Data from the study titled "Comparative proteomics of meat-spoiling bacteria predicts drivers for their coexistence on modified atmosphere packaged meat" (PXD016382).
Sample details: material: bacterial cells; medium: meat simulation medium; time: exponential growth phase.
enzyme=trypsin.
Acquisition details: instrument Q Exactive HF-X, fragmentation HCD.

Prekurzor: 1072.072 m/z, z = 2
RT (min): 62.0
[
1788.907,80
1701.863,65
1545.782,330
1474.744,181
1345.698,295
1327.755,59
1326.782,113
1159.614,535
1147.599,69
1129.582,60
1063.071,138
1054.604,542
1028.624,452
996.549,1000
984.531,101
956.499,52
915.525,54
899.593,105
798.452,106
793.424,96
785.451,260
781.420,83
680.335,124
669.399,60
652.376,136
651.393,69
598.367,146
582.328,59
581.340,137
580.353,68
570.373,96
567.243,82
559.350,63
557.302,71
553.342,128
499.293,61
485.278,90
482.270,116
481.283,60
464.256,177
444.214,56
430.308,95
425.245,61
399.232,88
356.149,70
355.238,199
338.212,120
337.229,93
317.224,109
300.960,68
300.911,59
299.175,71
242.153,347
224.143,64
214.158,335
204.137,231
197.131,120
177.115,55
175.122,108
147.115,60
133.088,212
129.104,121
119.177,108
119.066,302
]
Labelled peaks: y1-H2O 129.104; y1 147.115; y2 204.137; a2 214.158; b2-H2O 224.143; b2 242.153; y3 317.224; b3-H2O 337.229; b3-NH3 338.212; b3 355.238; PEE internal 356.149; b4-NH3 425.245; y4 430.308; b5-H2O 481.283; b5-NH3 482.270; b5 499.293; y5 559.350; b6-H2O 580.353; b6-NH3 581.340; b6 598.367; b7-H2O 651.393; b7-NH3 652.376; b7 669.399; PNPEEL internal 680.335; b8-NH3 781.420; y7 785.451; b8 798.452; b9 984.531; y9 996.549; precursor-H2O^2 1063.071; b10-H2O 1129.582; b10 1147.599; y10 1159.614; y11 1345.698; y12 1474.744; y13 1545.782; y15 1701.863; y16 1788.907
Peptide matches:
  QILSGVAEWYPNPEELIGK (0.99)
Elemental formula: C99H151N23O30 | Backbone bonds with an ion: 15 of 18 | Protein: Methionine--tRNA ligase (metG, A0AAW8R6U2) | Residues: 609-627 | Precursor neutral mass: 2142.129 Da